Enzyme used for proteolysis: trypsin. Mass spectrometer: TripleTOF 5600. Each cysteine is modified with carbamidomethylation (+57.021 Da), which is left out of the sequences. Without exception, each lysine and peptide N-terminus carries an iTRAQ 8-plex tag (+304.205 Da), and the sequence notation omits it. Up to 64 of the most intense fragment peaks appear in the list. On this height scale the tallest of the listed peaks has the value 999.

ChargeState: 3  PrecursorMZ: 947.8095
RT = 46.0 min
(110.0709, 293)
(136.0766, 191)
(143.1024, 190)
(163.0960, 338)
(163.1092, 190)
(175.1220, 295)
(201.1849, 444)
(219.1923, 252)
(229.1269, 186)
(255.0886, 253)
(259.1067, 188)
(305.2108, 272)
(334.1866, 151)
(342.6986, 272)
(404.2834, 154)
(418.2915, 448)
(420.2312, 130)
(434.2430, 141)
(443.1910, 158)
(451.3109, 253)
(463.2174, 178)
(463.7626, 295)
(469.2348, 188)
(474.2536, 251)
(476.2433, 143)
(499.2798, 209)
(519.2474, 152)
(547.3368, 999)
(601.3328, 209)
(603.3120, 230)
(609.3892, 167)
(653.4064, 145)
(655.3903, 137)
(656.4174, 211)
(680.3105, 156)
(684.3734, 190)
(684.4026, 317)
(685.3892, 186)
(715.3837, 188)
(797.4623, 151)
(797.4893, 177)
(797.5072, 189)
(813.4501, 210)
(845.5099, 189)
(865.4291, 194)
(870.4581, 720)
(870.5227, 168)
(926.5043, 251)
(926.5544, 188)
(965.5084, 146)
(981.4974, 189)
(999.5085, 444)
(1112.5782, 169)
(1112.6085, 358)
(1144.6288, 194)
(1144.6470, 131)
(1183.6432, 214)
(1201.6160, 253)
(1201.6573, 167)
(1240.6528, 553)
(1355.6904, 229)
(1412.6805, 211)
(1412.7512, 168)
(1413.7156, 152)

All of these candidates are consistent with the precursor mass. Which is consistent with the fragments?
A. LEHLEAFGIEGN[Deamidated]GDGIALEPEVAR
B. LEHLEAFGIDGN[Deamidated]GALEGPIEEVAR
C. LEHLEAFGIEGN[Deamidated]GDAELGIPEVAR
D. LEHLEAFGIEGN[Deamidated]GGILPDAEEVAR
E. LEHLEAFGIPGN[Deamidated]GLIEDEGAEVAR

LEHLEAFGIDGN[Deamidated]GALEGPIEEVAR (B). The b and y ion matches total 14 for A, 24 for B, 13 for C, 17 for D and 14 for E.

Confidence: firm
Assignments:
110.0709: immonium H
175.1220: y(1)+
229.1269: y(2)-NH3+
305.2108: cleaved tag
342.6986: b(3)++
418.2915: b(1)+
463.7626: b(5)++
469.2348: internal PIEE
474.2536: y(4)+
499.2798: b(6)++
547.3368: b(2)+
601.3328: b(8)++
603.3120: y(5)+
656.4174: a(3)+
684.4026: b(3)+
715.3837: b(10)++
797.4893: b(4)+
813.4501: y(7)+
865.4291: b(14)++
870.4581: y(8)+
926.5043: b(5)+
981.4974: y(9)-H2O+
999.5085: y(9)+
1112.6085: y(10)+
1144.6288: b(7)+
1183.6432: y(11)+
1201.6573: b(8)+
1240.6528: y(12)+
1355.6904: y(13)+
1412.6805: y(14)+